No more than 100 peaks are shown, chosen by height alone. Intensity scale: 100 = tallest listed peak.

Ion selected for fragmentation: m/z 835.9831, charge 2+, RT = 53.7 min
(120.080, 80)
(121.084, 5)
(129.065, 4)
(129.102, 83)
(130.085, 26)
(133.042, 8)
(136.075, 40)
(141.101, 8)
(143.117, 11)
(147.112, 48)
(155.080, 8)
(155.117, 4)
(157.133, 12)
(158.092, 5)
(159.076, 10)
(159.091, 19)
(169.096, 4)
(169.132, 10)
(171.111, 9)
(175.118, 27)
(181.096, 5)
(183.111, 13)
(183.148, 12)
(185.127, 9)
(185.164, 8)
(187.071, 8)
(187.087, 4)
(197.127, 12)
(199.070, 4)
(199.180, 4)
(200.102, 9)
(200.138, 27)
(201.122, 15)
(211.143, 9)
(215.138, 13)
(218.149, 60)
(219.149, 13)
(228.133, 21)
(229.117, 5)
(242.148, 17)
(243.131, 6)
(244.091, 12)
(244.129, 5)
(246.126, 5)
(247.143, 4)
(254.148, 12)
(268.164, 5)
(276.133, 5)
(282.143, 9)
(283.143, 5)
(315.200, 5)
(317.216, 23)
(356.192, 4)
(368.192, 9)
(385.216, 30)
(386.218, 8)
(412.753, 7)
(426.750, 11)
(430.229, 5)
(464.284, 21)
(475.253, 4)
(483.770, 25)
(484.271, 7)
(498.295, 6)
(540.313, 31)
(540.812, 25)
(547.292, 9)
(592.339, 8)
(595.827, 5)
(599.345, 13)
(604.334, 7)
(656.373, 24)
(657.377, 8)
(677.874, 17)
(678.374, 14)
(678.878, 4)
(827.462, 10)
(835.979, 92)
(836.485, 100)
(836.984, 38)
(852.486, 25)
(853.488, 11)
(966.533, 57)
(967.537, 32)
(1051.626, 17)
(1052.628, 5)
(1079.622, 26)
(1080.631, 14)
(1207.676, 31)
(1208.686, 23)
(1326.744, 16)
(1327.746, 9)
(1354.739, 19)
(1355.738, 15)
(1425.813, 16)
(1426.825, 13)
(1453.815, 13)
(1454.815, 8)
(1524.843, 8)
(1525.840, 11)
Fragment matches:
147.112: y_1
218.149: y_2
317.216: y_3
464.284: y_4
592.339: y_5
385.216: b_3
498.295: b_4
599.345: b_5
656.373: b_6
852.486: b_8
426.750: b_8++
966.533: b_9
483.770: b_9++
1079.622: b_10
540.313: b_10++
1207.676: b_11
604.334: b_11++
1354.739: b_12
677.874: b_12++
1453.815: b_13
1524.843: b_14
129.102: y_1-H2O
130.085: y_1-NH3
200.138: y_2-H2O
201.122: y_2-NH3
368.192: b_3-NH3
475.253: b_9-NH3++
595.827: b_11-NH3++
1051.626: a_10
1326.744: a_12
1425.813: a_13
827.462: p-NH3++
835.979: p++
143.117: internal-VA-CO
155.080: internal-GP
159.076: internal-TG
169.132: internal-PV-CO
171.111: internal-VA
197.127: internal-PV
215.138: internal-IT
219.149: internal-FV-CO
228.133: internal-NI
229.117: internal-LD
242.148: internal-IQ
247.143: internal-FV
254.148: internal-GPV
276.133: internal-QF
356.192: internal-NIQ
120.080: immonium F
121.084: immonium F isotope
386.218: b_3 isotope
484.271: b_9++ isotope
540.812: b_10++ isotope
657.377: b_6 isotope
678.374: b_12++ isotope
678.878: b_12++ 2nd isotope
836.485: p++ isotope
836.984: p++ 2nd isotope
853.488: b_8 isotope
967.537: b_9 isotope
1052.628: a_10 isotope
1080.631: b_10 isotope
1208.686: b_11 isotope
1327.746: a_12 isotope
1355.738: b_12 isotope
1426.825: a_13 isotope
1454.815: b_13 isotope
1525.840: b_14 isotope
Shortlist: {"RLDITGPVNIQFVAK": "99%"}
Modified residues: none
Chemical formula: C76H127N21O21
Monoisotopic mass: 1669.9515 Da
Explained intensity: 83%
Bonds covered: 11 of 14
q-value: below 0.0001
Source protein: Carbamoyl phosphate synthase arginine-specific large chain (PHATRDRAFT_24195, B7GEG8)
Location: 1186-1200
Order not shown by the fragments: R1-D3, P7-V8

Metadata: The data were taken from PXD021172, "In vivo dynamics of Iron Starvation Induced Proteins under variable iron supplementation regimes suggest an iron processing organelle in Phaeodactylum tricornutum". Sampled organism(s): Phaeodactylum tricornutum. Conditions of this sample: material: cells. Digestion of the proteins employed trypsin. Instrument: Q Exactive Plus.